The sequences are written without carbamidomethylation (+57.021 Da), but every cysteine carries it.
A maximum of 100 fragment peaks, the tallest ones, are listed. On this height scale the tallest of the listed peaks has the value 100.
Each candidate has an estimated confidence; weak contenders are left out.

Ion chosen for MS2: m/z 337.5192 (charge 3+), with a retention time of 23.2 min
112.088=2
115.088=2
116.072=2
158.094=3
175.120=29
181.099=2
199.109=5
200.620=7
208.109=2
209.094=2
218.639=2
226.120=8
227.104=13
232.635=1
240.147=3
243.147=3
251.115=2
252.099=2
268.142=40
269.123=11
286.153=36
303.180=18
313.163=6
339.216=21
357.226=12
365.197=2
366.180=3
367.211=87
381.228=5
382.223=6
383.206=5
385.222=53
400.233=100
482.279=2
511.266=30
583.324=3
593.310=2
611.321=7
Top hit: ERVPEPQR - almost certain
Elemental formula: C42H71N15O14
Mass error: +5.2 ppm
Intensity explained: 89%
Protein's organism: Homo sapiens
Residues whose order the peaks leave open: E1-R2
Ions assigned: 112.088 -> imm(R-NH3); 158.094 -> y(1)-NH3; 175.120 -> y(1); 199.109 -> internal PE-CO; 200.620 -> y(3) 2+; 209.094 -> internal PE-H2O; 226.120 -> internal PQ; 227.104 -> internal PE; 232.635 -> b(4)-H2O 2+; 268.142 -> b(2)-H2O; 269.123 -> b(2)-NH3; 286.153 -> b(2); 303.180 -> y(2); 357.226 -> a(3); 367.211 -> b(3)-H2O; 382.223 -> y(3)-H2O; 383.206 -> y(3)-NH3; 385.222 -> b(3); 400.233 -> y(3); 482.279 -> b(4); 511.266 -> y(4)-H2O; 583.324 -> a(5); 593.310 -> b(5)-H2O; 611.321 -> b(5)

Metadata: This sample is of Homo sapiens origin. Proteolytic enzyme: trypsin. Fragmented using HCD.